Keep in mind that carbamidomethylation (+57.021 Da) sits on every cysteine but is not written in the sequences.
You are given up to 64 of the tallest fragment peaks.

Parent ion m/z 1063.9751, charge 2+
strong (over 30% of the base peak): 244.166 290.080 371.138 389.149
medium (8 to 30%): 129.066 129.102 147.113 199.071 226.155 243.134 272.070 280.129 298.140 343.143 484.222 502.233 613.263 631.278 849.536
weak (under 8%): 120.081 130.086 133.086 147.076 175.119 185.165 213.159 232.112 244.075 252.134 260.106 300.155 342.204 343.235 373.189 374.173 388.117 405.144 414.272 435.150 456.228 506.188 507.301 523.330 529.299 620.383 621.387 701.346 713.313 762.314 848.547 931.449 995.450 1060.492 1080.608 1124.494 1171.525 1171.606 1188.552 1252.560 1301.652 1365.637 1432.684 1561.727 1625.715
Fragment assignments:
- 147.113: y1 +K
- 244.166: y2 +P
- 343.235: y3 +V
- 414.272: y4 +A
- 529.299: y5 +D
- 701.346: y7 +GD
- 995.450: y9 +M[Oxidation]F
- 1124.494: y10 +E
- 1252.560: y11 +Q
- 1365.637: y12 +L
- 1625.715: y14 +EM
- 290.080: b2 +EC
- 389.149: b3 +V
- 502.233: b4 +I
- 631.278: b5 +E
- 762.314: b6 +M
- 129.102: y1-H2O
- 130.086: y1-NH3
- 226.155: y2-H2O
- 931.449: y9-CH4SO
- 1060.492: y10-CH4SO
- 1188.552: y11-CH4SO
- 1301.652: y12-CH4SO
- 1432.684: y13-CH4SO
- 1561.727: y14-CH4SO
- 272.070: b2-H2O
- 371.138: b3-H2O
- 484.222: b4-H2O
- 613.263: b5-H2O
- 185.165: VI-CO internal
- 213.159: VI internal
- 232.112: CV-CO internal
- 243.134: IE internal
- 260.106: CV internal
- 342.204: VIE internal
- 373.189: CVI internal
- 374.173: IEM internal
- 405.144: QEM[Oxidation] internal
- 435.150: FGDD internal
- 120.081: F immonium
Peptide: ECVIEMLQEM[Oxidation]FGDDAVPK
ID confidence: secure
Mods: oxidation on M10
Theoretical neutral mass: 2125.9370 Da

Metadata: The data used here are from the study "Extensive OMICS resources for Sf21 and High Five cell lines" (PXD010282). The study covers Spodoptera frugiperda and Trichoplusia ni. Sample details: strain: Sf21; material: cells; extract: tryptic peptides, high pH reversed-phase prefractionated; method: MaxQuant Andromeda peak list, HCD FTMS. The digest was prepared with trypsin. Fragment m/z values are singly charged equivalents where a charge could be assigned, and as recorded otherwise.